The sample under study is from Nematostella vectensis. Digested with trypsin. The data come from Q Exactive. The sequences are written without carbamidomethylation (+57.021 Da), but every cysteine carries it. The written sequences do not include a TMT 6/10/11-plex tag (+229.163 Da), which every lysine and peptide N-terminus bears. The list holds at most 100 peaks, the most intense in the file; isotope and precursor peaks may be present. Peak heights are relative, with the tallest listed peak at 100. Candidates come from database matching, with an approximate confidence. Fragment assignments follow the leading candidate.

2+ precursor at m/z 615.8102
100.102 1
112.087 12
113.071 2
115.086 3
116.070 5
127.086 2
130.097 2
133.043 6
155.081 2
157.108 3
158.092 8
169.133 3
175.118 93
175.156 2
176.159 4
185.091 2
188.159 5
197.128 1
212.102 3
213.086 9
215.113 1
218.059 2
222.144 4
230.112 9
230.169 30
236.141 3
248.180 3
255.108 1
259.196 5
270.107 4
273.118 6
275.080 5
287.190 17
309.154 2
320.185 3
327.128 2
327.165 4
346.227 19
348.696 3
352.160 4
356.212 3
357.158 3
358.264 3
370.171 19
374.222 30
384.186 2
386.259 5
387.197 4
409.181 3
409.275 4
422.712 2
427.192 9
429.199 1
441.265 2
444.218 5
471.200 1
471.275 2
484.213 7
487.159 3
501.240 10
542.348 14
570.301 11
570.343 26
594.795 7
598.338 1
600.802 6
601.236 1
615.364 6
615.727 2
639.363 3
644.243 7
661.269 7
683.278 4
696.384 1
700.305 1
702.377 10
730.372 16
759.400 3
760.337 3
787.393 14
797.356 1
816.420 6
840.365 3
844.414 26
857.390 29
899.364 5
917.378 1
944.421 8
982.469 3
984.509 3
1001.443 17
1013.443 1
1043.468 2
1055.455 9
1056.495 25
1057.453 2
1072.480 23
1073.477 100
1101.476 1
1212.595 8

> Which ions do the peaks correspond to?
y1 175.118
y3 387.197
y4 444.218
y5 501.240
y6 661.269
y7 760.337
y8 857.390
y8++ 429.199
y9 944.421
b1 287.190
b2 374.222
b3 471.275
b4 570.343
b5 730.372
b6 787.393
b7 844.414
b9 1056.495
y1-H2O 157.108
y1-NH3 158.092
y2-NH3 273.118
y3-NH3 370.171
y4-NH3 427.192
y5-NH3 484.213
y6-NH3 644.243
y8-NH3 840.365
b2-H2O 356.212
a1 259.196
a2 346.227
a4 542.348
a5 702.377
a6 759.400
a7 816.420
int. GP-CO 127.086
int. GP 155.081
int. PV-CO 169.133
int. SP 185.091
int. PV 197.128
int. GGP 212.102
int. PD 213.086
int. CG 218.059
int. GPD 270.107
int. CGG 275.080
int. GGPD 327.128
int. PVC 357.158
int. PVCGG 471.200
immonium R-NH3 112.087
immonium C(cam) 133.043
cleaved tag 230.169

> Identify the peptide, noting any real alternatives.
GSPVCGGPDR, 99%